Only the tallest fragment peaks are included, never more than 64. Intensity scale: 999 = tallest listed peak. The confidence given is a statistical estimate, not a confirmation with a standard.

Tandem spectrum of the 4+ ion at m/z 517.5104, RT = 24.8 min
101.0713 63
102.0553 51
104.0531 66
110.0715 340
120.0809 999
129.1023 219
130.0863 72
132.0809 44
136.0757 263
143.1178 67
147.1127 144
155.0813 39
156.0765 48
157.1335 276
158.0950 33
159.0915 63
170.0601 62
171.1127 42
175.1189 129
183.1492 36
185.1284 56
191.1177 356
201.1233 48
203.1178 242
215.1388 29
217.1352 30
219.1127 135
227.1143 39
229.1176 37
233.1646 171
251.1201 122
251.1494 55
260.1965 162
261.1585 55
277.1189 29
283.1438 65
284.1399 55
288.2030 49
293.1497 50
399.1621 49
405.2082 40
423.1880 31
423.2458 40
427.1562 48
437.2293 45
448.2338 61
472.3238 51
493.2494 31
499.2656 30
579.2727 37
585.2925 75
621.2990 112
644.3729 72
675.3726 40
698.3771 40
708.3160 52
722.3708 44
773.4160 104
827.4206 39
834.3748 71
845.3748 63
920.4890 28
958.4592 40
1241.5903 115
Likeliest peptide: WLHIYDNQGIELHC[Carbamidomethyl]IR, confident
Error: -1.5 ppm
Intensity explained: 22%
Bonds covered: 8 of 15
Protein's organism: Homo sapiens
Order not shown by the fragments: W1-H3, I4-Q8, G9-I10
Interpreted peaks:
ion	m/z
y1	175.12
y2	288.20
y3	448.23
y4	585.29
y4^2	293.15
y5	698.38
y6	827.42
y8^2	499.27
b3	437.23
y1-NH3	158.10
y6-H2O^2	405.21
imm(Q)	101.07
imm(E)	102.06
imm(H)	110.07
imm(Y)	136.08
imm(W)	159.09

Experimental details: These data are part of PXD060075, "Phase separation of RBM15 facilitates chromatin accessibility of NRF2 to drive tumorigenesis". The material is from Homo sapiens. Cell lysates immunoprecipitated with indicated antibodies, separated by SDS-PAGE, Coomassie stained, in-gel digested, analysed by nano-HPLC MS/MS on a Q Exactive. Digestion of the proteins employed trypsin. These are HCD spectra acquired on Q Exactive.